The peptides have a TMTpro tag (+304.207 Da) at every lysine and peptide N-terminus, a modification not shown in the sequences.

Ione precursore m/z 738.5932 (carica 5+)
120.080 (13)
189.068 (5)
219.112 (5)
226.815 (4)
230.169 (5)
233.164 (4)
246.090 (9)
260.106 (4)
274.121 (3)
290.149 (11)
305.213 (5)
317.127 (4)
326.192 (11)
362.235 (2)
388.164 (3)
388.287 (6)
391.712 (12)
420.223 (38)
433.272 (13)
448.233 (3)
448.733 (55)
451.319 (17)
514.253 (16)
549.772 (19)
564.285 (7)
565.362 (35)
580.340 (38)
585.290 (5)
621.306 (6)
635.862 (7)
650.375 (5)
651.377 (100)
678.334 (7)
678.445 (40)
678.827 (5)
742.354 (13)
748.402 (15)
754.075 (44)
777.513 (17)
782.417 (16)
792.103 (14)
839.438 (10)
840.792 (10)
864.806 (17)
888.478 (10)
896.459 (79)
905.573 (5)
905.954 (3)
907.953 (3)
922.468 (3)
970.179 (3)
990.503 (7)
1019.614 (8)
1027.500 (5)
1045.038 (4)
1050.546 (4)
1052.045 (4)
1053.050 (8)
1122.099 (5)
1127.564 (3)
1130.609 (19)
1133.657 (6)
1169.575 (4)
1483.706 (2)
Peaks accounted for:
| m/z | ion |
|---|---|
| 451.319 | y1 +K |
| 565.362 | y2 +N |
| 678.445 | y3 +L |
| 777.513 | y4 +V |
| 905.573 | y5 +Q |
| 1019.614 | y6 +N |
| 1133.657 | y7 +N |
| 635.862 | y8++ +H |
| 1130.609 | y14++ |
| 754.075 | y14+++ |
| 840.792 | y16+++ +FI |
| 362.235 | b1 +G |
| 433.272 | b2 +A |
| 580.340 | b3 +F |
| 651.377 | b4 +A |
| 782.417 | b5 +M |
| 839.438 | b6 +G |
| 896.459 | b7 +G |
| 1027.500 | b8 +M |
| 1169.575 | b10 +AA |
| 1122.099 | y14-NH3++ |
| 189.068 | MG internal |
| 219.112 | AF internal |
| 246.090 | MGG internal |
| 260.106 | AMG internal |
| 274.121 | MAA internal |
| 290.149 | AFA internal |
| 317.127 | AMGG internal |
| 990.503 | PSKDEE internal |
| 120.080 | imm(F) |
| 305.213 | tag ion |
Ranking: {"GAFAMGGMAAFIPSKDEEHNNQVLNK": 0.99}
Measured neutral mass: 3687.930 Da
Residues the ladder does not order: F11-I12, P13-E18

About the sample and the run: The sample was digested using trypsin. Spectra from Orbitrap Fusion Lumos.